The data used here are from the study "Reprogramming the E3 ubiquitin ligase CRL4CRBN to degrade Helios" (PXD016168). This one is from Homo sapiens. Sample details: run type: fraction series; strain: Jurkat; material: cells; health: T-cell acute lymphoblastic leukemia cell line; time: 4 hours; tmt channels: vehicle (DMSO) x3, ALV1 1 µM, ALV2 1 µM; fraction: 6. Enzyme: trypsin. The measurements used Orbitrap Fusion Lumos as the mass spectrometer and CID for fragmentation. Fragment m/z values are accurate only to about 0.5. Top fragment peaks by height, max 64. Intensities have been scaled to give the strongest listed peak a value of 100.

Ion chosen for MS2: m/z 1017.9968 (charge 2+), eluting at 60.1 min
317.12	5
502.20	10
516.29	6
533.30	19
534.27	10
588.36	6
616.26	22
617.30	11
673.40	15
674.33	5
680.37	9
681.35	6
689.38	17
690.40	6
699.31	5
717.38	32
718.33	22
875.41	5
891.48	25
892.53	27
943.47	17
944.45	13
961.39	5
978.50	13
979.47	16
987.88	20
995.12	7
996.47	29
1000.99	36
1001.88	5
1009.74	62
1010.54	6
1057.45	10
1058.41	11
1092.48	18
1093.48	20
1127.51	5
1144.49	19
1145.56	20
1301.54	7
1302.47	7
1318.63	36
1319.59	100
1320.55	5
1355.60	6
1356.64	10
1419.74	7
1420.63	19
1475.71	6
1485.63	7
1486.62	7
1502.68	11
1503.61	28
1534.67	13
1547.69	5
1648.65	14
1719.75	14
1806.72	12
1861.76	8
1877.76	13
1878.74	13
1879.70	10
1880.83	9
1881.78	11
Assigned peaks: 533.30 is y4, 680.37 is y5, 891.48 is y7, 978.50 is y8, 1092.48 is y9, 1318.63 is y11, 1419.74 is y12, 317.12 is b1, 502.20 is b3, 616.26 is b4, 717.38 is b5, 943.47 is b7, 1057.45 is b8, 1144.49 is b9, 1355.60 is b11, 1502.68 is b12, 516.29 is y4-17, 961.39 is y8-17, 1301.54 is y11-17, 699.31 is b5-18, 1127.51 is b9-17, 1485.63 is b12-17, 588.36 is a4, 689.38 is a5, 617.30 is b4 M+1, 944.45 is b7 M+1, 1486.62 is b12-17 M+1
Putative IDs:
#1 (tmt)-SANNTPENSPNFPNFR (confidence 0.99)
Theoretical neutral mass: 2033.9758 Da
Precursor mass error: +1.6 ppm
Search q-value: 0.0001
Protein: Bromodomain adjacent to zinc finger domain protein 1A (BAZ1A, Q9NRL2)
Residues: 1363-1378
Protein's organism: Homo sapiens
Observed mass: 2033.979 Da
Order taken from the database: A2-N3, P6-E7, P10-N11, P13-R16